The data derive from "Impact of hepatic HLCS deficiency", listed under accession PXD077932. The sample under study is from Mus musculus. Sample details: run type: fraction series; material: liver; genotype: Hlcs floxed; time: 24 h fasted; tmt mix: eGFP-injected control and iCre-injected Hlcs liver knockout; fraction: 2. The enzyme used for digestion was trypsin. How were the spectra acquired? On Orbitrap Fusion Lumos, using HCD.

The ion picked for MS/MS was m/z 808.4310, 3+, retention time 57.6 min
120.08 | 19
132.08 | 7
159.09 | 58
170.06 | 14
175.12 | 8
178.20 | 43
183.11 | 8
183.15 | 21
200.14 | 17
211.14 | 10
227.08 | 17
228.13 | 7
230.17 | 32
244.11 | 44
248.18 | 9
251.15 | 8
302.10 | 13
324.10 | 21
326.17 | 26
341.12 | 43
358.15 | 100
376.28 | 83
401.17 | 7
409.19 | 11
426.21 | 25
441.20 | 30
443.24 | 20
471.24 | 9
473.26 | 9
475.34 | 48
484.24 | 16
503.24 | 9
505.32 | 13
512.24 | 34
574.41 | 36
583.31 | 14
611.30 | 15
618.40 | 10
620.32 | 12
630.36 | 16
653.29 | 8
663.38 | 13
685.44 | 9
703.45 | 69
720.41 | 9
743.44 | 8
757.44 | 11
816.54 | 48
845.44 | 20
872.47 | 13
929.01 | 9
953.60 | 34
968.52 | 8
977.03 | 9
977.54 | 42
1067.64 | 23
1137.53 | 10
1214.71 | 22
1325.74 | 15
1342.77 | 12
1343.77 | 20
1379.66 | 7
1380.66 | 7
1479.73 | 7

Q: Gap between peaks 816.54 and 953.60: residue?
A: Taking the difference yields 137.06, in agreement with histidine (H), residue mass 137.06.

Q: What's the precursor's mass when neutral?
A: A neutral mass of 2422.271 Da follows from (m/z − 1.00728) × 3.

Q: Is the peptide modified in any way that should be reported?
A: Yes. What should be reported: a TMT 6/10/11-plex tag on K19.

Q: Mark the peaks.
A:
imm. F 120.08
imm. W 159.09
IP-CO internal 183.15
NI-CO internal 200.14
IP internal 211.14
NI internal 228.13
tag ion 230.17
b2 244.11
HL internal 251.15
DDA internal 302.10
PLD internal 326.17
b3-NH3 341.12
b3 358.15
y1 376.28
DDAV internal 401.17
PLDD internal 441.20
a4 443.24
b4 471.24
y2 475.34
PLDDA internal 512.24
y3 574.41
PLDDAV internal 611.30
y9-NH3^2 663.38
y4-H2O 685.44
y4 703.45
y5 816.54
y6 953.60
y15-NH3^2 968.52
y15^2 977.03
y7 1067.64
y8 1214.71
y9-NH3 1325.74
y9 1342.77

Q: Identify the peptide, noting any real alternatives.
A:
- WGNIPLDDAVQFNHLEVVK[+229.1629]: probable, 90%

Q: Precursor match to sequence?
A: Theory gives m/z 808.4355; the error is then -5.6 ppm.